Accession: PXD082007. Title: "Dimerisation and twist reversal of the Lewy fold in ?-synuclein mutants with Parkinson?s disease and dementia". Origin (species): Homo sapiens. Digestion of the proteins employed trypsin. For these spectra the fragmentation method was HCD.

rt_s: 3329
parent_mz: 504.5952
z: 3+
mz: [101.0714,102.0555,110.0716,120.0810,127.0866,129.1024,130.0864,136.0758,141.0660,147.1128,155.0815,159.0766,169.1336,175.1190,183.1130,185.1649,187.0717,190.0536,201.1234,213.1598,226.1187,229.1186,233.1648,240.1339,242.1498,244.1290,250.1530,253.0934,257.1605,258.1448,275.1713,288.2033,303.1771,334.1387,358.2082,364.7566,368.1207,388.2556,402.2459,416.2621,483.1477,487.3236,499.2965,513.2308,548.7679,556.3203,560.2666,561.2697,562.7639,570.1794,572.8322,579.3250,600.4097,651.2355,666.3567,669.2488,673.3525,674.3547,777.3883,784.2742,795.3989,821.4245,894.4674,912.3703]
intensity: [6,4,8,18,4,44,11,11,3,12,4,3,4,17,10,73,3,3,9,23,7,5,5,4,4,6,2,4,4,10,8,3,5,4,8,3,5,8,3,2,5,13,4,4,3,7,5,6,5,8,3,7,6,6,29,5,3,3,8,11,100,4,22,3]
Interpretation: DDHDSVDKIVIQK
Probability: 0.99
Mods: none
Theoretical neutral mass: 1510.7627 Da
Observed mass: 1510.764 Da
Cleavage: one end was not made by the enzyme
Residues the ladder does not order: D1-H3
Peak identities: imm Q (101.07), imm H (110.07), y(1)-H2O (129.10), y(1)-NH3 (130.09), y(1) (147.11), y(2)-H2O (257.16), y(2)-NH3 (258.14), y(2) (275.17), y(6) 2+ (364.76), b(3) (368.12), y(3) (388.26), b(4) (483.15), y(4) (487.32), b(9) 2+ (513.23), b(10) 2+ (562.76), b(5) (570.18), y(10) 2+ (572.83), y(5) (600.41), b(6)-H2O (651.24), b(6) (669.25), b(7) (784.27), b(8) (912.37)